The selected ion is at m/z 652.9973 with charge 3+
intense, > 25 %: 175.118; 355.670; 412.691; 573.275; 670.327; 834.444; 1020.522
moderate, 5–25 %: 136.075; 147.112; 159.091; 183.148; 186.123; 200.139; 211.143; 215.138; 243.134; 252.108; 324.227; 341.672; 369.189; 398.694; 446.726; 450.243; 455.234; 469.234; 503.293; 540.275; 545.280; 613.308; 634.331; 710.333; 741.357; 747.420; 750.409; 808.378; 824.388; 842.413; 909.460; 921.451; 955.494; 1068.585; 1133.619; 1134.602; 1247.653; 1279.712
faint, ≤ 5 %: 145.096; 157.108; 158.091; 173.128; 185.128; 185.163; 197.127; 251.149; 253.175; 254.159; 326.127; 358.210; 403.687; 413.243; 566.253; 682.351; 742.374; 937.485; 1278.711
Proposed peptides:
  RPDGFHNLWSLMQTVR [99%]
PTMs: none
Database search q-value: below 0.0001
Protein match: 4-diphosphocytidyl-2-C-methyl-D-erythritol kinase (ispE, A0A0K2G7X7)
Protein positions: 29-44
Neutral mass: 1955.970 Da
Annotation: 412.69 [b7(2+)]; 834.44 [y7]; 1020.52 [y8]; 355.67 [b6(2+)]; 573.28 [b5]; 175.12 [y1]; 634.33 [y5]; 159.09 [immonium W]; 710.33 [b6]; 469.23 [b8(2+)]; 747.42 [y6]; 842.41 [b14(2+)]; 369.19 [b3]; 1133.62 [y9]; 503.29 [y4]; 545.28 [a5]; 1247.65 [y10]; 252.11 [int(HN)]; 157.11 [y1-18]; 254.16 [b2]; 158.09 [y1-17]; 403.69 [b7-18(2+)]; 358.21 [y3-17]
Probably co-isolated: LEWQHNIQVGKPLLLTAGYQFR (4+), giving 243.13 [b2]; 450.24 [y3]; 613.31 [y4]; 670.33 [y5]; 921.45 [b7]; 955.49 [y8]; 1068.59 [y9]; 1278.71 [y11]

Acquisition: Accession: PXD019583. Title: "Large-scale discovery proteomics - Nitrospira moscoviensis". Source organism: Nitrospira moscoviensis. Recorded for this sample: run type: fraction series; strain: M-1; genome: NZ_CP011801.1; material: cells; medium: NOB mineral salts medium with nitrite; setting: membrane bioreactor, steady state; extract: soluble protein fraction, high pH reversed-phase fractionated; fraction: high pH fraction 8. Protease for the digest: trypsin. Measured on Q Exactive.